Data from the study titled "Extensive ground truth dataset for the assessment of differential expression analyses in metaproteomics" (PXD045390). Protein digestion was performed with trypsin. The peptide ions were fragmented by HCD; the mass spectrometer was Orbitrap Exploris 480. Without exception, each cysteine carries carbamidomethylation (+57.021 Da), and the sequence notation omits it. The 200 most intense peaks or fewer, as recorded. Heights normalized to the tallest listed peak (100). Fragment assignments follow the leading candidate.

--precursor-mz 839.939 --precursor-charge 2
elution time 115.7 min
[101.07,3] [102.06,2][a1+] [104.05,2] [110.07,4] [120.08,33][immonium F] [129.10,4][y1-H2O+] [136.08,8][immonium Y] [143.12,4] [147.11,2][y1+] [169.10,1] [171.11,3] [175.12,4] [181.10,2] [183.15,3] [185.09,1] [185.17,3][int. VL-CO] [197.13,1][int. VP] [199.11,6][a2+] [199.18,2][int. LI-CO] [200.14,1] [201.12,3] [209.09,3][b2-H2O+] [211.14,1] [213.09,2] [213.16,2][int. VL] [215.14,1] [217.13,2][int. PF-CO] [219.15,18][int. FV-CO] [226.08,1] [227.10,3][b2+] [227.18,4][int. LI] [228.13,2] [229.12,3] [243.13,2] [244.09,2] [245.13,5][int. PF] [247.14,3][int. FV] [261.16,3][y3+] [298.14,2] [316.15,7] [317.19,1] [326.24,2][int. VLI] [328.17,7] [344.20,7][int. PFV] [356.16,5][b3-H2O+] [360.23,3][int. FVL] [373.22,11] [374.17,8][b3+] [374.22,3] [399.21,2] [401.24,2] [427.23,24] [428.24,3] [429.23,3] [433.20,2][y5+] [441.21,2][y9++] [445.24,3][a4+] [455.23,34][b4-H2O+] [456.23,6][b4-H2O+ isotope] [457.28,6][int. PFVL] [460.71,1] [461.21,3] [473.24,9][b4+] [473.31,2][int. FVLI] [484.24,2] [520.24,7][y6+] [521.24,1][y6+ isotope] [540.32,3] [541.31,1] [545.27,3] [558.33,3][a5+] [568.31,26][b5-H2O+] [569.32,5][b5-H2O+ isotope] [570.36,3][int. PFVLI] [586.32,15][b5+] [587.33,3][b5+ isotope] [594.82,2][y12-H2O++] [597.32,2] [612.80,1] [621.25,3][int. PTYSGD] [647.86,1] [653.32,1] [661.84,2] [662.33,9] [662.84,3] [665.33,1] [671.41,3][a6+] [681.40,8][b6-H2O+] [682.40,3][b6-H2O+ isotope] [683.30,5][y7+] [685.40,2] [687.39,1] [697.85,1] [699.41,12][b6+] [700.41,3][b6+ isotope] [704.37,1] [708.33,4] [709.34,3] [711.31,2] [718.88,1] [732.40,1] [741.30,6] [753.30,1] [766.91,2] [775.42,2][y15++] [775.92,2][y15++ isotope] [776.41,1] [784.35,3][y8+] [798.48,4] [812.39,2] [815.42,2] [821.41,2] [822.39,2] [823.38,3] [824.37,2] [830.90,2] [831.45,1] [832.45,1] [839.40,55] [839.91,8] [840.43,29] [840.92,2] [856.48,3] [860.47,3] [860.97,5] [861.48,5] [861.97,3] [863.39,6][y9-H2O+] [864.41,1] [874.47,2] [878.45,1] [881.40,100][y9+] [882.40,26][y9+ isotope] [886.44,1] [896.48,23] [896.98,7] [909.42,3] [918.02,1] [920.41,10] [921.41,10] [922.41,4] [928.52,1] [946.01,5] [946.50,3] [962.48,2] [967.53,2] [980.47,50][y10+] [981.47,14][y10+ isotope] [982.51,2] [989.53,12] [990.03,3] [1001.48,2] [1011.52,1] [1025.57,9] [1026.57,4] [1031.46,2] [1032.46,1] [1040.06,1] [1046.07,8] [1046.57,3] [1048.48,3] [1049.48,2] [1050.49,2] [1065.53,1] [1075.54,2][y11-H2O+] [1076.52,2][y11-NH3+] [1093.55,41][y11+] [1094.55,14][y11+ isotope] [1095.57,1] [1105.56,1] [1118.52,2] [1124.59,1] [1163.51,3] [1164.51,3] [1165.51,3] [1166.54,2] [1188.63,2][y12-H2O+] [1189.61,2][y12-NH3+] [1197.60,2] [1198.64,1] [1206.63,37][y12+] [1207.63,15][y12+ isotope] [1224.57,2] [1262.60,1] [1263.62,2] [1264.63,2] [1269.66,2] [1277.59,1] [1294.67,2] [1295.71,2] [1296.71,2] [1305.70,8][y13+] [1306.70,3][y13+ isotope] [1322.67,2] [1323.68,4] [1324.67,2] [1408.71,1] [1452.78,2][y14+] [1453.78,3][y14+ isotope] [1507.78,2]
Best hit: EPFVLIVPTYSGDGGK (very high)
PTMs: none
Explained intensity: 56%
Bond coverage: 13 of 15
Precursor neutral mass: 1677.863 Da
Order not shown by the fragments: G12-D13
Apparently also in the isolation window: MPAVHGAPIHIGLPASIGIENLDQPDYGDPTR (4+, m/z 838.67): 175.12 is y1+; 373.22 is y3+; 399.21 is b4+; 708.33 is y6+; 874.47 is b9+; 920.41 is y8+; 1011.52 is b10+; 1048.48 is y9+